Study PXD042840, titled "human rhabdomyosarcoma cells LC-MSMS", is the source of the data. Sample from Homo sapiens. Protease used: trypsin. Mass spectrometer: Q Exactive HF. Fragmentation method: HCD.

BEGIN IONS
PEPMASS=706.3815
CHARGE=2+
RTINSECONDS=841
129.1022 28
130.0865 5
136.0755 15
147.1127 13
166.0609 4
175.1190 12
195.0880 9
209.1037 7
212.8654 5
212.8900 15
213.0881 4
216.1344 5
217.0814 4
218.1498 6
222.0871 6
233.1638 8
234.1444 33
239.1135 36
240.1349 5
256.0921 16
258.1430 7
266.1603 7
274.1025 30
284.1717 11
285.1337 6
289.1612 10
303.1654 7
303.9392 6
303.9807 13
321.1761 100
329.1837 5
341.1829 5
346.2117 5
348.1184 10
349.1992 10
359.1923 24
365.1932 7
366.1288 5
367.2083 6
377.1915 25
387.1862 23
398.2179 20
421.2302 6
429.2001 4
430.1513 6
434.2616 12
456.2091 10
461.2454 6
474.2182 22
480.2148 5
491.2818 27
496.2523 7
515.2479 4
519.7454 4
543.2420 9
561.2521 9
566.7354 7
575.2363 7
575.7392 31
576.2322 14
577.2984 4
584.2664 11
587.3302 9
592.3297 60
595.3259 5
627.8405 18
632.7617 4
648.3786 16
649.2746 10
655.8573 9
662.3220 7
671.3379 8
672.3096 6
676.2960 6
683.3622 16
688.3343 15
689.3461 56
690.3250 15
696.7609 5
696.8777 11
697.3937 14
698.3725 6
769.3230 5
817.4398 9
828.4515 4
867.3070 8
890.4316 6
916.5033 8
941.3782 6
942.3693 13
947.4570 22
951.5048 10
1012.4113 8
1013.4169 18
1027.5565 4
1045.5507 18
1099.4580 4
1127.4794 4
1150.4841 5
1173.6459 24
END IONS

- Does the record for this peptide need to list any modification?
  No modification to report.

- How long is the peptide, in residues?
  12 residues long.

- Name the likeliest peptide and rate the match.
  1) THKEVTEQLQAK | 99%

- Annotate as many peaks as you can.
  * 129.1022 = y1-18
* 130.0865 = y1-17
* 147.1127 = y1
* 218.1498 = y2
* 239.1135 = b2
* 329.1837 = y3-17
* 346.2117 = y3
* 349.1992 = b3-18
* 367.2083 = b3
* 496.2523 = b4
* 587.3302 = y10^2
* 655.8573 = y11^2
* 817.4398 = y7
* 916.5033 = y8
* 1045.5507 = y9
* 1173.6459 = y10